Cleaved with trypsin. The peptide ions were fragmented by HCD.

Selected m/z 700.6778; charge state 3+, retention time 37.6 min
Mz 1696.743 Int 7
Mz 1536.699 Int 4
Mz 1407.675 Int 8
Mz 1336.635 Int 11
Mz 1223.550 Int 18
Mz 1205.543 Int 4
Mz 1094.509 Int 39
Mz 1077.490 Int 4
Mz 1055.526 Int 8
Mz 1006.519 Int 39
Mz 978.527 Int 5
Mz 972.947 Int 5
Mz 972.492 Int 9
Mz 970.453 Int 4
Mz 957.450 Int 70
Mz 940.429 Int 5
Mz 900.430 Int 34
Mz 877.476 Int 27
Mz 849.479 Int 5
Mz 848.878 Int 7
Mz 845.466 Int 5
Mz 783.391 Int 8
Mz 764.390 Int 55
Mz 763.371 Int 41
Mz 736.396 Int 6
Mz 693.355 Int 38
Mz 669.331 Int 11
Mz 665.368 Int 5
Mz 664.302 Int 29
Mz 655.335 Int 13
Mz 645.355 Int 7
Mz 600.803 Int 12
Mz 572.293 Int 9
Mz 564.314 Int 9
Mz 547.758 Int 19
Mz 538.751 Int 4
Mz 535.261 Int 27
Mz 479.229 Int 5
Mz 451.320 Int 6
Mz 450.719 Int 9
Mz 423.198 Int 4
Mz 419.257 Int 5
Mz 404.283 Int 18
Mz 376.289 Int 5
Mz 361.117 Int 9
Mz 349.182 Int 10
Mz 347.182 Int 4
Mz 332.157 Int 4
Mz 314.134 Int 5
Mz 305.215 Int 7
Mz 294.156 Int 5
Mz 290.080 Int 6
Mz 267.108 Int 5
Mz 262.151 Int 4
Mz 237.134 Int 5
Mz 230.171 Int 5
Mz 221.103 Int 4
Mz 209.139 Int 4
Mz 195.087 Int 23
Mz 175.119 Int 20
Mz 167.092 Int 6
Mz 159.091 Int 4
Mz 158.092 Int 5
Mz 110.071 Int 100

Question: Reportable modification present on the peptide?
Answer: Yes, the peptide is modified: a TMTpro tag on the N-terminus and carbamidomethylation on C2.

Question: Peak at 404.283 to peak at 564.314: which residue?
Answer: The gap is 160.031, which matches cysteine (C) with carbamidomethylation, residue mass 160.031.

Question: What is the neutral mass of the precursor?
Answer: A neutral mass of 2099.012 Da follows from (m/z − 1.00728) × 3.

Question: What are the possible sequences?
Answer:
- [TMTpro]-VC[Carbamidomethyl]EALEHGHVEWSSR	0.99

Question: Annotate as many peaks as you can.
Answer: {"y1": 175.119, "y2": 262.151, "y3": 349.182, "y4": 535.261, "y5": 664.302, "y6": 763.371, "y7": 900.430, "y7 2+": 450.719, "y8": 957.450, "y8 2+": 479.229, "y9": 1094.509, "y9 2+": 547.758, "y10": 1223.550, "y11": 1336.635, "y12": 1407.675, "y14": 1696.743, "y14 2+": 848.878, "b1": 404.283, "b2": 564.314, "b3": 693.355, "b4": 764.390, "b5": 877.476, "b6": 1006.519, "b7 2+": 572.293, "b8 2+": 600.803, "b9 2+": 669.331, "b11 2+": 783.391, "y1-NH3": 158.092, "y3-NH3": 332.157, "y8-NH3": 940.429, "y9-NH3": 1077.490, "y9-H2O 2+": 538.751, "y10-H2O": 1205.543, "a1": 376.289, "a4": 736.396, "a5": 849.479, "a6": 978.527, "int HG-CO": 167.092, "int HG": 195.087, "int HV-CO": 209.139, "int HV": 237.134, "int EH": 267.108, "int C[Carbamidomethyl]E": 290.080, "int GHV": 294.156, "int C[Carbamidomethyl]EA": 361.117, "int GHVE": 423.198, "immonium H": 110.071, "immonium W": 159.091, "tag ion": 305.215}

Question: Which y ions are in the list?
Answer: y1, y2, y3, y4, y5, y6, y7, y8, y9, y10, y11, y12 and y14.

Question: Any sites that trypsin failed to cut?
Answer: None present.